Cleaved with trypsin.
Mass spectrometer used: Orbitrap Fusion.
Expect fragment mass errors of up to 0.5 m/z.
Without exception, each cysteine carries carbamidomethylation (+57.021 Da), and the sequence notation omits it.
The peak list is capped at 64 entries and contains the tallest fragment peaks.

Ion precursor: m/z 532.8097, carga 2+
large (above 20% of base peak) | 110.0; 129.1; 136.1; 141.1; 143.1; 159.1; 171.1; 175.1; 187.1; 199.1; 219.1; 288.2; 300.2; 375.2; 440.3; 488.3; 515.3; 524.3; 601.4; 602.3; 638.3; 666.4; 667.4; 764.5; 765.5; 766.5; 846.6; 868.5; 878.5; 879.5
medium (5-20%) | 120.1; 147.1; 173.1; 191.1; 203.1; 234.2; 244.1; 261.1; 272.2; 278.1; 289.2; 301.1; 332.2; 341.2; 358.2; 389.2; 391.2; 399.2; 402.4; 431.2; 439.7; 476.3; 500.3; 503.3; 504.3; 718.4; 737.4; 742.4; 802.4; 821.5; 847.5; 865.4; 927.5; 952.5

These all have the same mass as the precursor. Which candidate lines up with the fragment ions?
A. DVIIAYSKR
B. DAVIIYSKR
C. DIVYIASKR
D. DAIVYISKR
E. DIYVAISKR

Answer: D
Matched b and y fragment ions: 2 for A, 6 for B, 3 for C, 9 for D and 3 for E.

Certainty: 99%
What each peak is: 136.1 [imm(Y)], 159.1 [a2], 175.1 [y1], 187.1 [b2], 272.2 [a3], 300.2 [b3], 399.2 [b4], 503.3 [y4], 666.4 [y5], 667.4 [y5 13C], 765.5 [y6], 766.5 [y6 13C], 878.5 [y7], 879.5 [y7 13C]